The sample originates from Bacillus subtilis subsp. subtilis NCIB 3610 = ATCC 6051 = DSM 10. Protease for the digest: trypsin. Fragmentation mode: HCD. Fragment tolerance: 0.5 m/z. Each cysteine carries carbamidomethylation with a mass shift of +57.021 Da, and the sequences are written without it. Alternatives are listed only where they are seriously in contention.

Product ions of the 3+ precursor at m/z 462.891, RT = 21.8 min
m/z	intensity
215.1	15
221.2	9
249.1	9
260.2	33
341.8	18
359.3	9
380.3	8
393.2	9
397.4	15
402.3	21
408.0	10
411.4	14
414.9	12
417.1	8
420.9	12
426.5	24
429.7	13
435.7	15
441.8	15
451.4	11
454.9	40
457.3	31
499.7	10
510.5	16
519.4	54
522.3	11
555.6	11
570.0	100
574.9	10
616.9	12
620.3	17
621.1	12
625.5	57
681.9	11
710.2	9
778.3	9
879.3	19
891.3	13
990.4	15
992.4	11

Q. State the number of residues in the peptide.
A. Residues: 11.

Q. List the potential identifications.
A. M[Oxidation]TTEDRDYVIK
Match confidence: 99%

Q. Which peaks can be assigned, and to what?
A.
m/z 260.2: y(2)
m/z 359.3: y(3)
m/z 522.3: y(4)
m/z 397.4: y(6) 2+
m/z 454.9: y(7) 2+
m/z 519.4: y(8) 2+
m/z 570.0: y(9) 2+
m/z 380.3: y(9) 3+
m/z 249.1: b(2)
m/z 221.2: a(2)
m/z 620.3: y(10) 2+ or y(5)-NH3
m/z 457.3: precursor-H2O 3+

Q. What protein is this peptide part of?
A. Aerobic glycerol-3-phosphate dehydrogenase (glpD, P18158), residues 309 to 319.